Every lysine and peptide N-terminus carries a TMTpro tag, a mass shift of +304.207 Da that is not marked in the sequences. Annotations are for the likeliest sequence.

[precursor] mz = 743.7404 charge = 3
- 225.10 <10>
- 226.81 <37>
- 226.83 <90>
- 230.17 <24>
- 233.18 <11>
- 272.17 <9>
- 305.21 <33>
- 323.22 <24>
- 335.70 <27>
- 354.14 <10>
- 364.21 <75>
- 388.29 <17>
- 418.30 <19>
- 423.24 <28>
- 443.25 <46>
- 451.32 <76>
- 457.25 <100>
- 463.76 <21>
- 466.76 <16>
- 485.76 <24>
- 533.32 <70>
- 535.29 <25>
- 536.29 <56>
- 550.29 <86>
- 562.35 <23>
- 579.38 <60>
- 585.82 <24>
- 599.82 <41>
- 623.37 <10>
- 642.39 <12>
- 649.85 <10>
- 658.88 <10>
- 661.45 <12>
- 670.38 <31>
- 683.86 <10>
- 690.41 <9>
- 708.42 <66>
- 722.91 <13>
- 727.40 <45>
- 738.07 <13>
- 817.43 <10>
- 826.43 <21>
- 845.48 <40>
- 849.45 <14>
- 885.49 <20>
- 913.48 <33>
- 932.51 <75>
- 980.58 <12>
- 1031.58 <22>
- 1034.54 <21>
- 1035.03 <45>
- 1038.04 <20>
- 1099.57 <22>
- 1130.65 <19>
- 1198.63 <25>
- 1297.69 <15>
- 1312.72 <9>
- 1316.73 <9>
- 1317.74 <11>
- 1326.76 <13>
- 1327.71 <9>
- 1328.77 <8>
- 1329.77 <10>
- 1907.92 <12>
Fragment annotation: 451.32 y1 +K, 579.38 y2 +Q, 708.42 y3 +E, 845.48 y4 +H, 423.24 y4^2, 932.51 y5 +S, 466.76 y5^2, 1031.58 y6 +V, 1130.65 y7 +V, 1316.73 y8 +W, 418.30 b1 +L, 533.32 b2 +D, 670.38 b3 +H, 335.70 b3^2, 727.40 b4 +G, 364.21 b4^2, 913.48 b5 +W, 457.25 b5^2, 1099.57 b6 +W, 550.29 b6^2, 1198.63 b7 +V, 599.82 b7^2, 1297.69 b8 +V, 562.35 y2-NH3, 690.41 y3-H2O, 683.86 b9-H2O^2, 642.39 a3, 885.49 a5, 738.07 p-NH3^3, 225.10 internal SH, 354.14 internal SHE, 305.21 intact tag, 1317.74 y8 iso1
Best candidate: LDHGWWVVSHEQK
P(correct): 99%
Could also be: none close
Formula: C91[13C]14H155N23[15N]4O26 | Monoisotopic mass: 2228.1988 Da | Precursor error: +0.3 ppm | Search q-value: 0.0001 | Precursor neutral mass: 2228.199 Da

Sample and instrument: The proteins were cleaved with trypsin. Analysis was carried out on Orbitrap Fusion Lumos.